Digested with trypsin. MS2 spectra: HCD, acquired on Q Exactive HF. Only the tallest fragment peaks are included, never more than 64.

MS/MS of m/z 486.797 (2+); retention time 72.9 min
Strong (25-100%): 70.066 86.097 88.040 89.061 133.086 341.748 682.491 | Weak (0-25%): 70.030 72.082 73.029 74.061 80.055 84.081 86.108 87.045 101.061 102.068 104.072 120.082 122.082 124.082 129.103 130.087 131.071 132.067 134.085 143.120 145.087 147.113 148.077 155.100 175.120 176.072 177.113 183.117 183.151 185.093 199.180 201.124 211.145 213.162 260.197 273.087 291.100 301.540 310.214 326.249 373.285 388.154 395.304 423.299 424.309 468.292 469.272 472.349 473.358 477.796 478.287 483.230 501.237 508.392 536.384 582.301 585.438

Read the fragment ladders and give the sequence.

The 2+ precursor at m/z 486.797 corresponds to a neutral mass of 971.579 Da.

y series from the C-terminal end, starting value H2O + H+ (19.018):
y1 147.113: +128.095 = K
y2 260.197: +113.084 = L/I
y3 373.285: +113.088 = L/I
y4 472.349: +99.064 = V
y5 585.438: +113.089 = L/I
y6 682.491: +97.053 = P
What remains between the final y ion and the whole peptide (MH+)? 290.10 = an unresolved gap

Reading from the N-terminal end, the b series starts at a proton (1.007):
b1 176.072: +175.065 = F with the terminal +27.99
b2 291.100: +115.028 = D
b3 388.154: +97.054 = P
b4 501.237: +113.083 = L/I

Assigned peptide [Formyl]-FDPLVILK, theoretical mass 971.569 Da. The steps do not tell L from I, so the letters chosen there are not shown by the ladders.

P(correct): 0.85
Peak identities: {"y1": 147.113, "y2": 260.197, "y3": 373.285, "y4": 472.349, "y5": 585.438, "y6": 682.491, "y6++": 341.748, "b1": 176.072, "b2": 291.100, "b3": 388.154, "b4": 501.237, "y1-H2O": 129.103, "y1-NH3": 130.087, "b2-H2O": 273.087, "b4-H2O": 483.230, "b5-H2O": 582.301, "a1": 148.077, "precursor-H2O++": 477.796, "precursor-NH3++": 478.287, "internal-PLV": 310.214, "internal-PLVI": 423.299, "internal-PLVIL": 536.384, "Imm-P": 70.066, "Imm-V": 72.082, "Imm-K-NH3": 84.081, "Imm-L/I": 86.097, "Imm-D": 88.040, "Imm-F": 120.082}